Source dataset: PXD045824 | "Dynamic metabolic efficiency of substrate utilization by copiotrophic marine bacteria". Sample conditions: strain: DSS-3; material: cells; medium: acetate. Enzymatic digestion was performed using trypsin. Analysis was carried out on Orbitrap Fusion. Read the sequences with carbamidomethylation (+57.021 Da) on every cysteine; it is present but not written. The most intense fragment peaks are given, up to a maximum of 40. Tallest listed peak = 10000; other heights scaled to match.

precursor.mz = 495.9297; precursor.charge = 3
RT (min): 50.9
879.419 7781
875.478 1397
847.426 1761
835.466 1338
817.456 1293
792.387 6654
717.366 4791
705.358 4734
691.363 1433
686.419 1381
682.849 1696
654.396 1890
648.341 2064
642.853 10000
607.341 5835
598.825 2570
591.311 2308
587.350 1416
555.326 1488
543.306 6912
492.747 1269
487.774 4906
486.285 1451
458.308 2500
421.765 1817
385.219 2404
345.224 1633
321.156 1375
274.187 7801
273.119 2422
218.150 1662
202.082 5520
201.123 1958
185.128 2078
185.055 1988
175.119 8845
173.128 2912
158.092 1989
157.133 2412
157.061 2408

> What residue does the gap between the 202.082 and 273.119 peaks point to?
Gap: 71.037 | Match: alanine (A) | Residue mass: 71.037

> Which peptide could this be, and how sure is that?
SNAQNERVEIAVR, 99%

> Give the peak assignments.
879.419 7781 ?
875.478 1397 ?
847.426 1761 ?
835.466 1338 ?
817.456 1293 ?
792.387 6654 ?
717.366 4791 ?
705.358 4734 ?
691.363 1433 y12-NH3^2
686.419 1381 y6
682.849 1696 ?
654.396 1890 ?
648.341 2064 ?
642.853 10000 y11^2
607.341 5835 y10^2
598.825 2570 y10-NH3^2
591.311 2308 ?
587.350 1416 y5
555.326 1488 ?
543.306 6912 y9^2
492.747 1269 ?
487.774 4906 ?
486.285 1451 y8^2
458.308 2500 y4
421.765 1817 y7^2
385.219 2404 ?
345.224 1633 y3
321.156 1375 ?
274.187 7801 y2
273.119 2422 b3
218.150 1662 ?
202.082 5520 b2
201.123 1958 ?
185.128 2078 internal IA
185.055 1988 b2-NH3
175.119 8845 y1
173.128 2912 ?
158.092 1989 y1-NH3
157.133 2412 internal IA-CO
157.061 2408 ?
Probably co-isolated: RLDAVVYR (2+), giving b3 385.219, b5 555.326, b6 654.396, b7 817.456, y7 835.466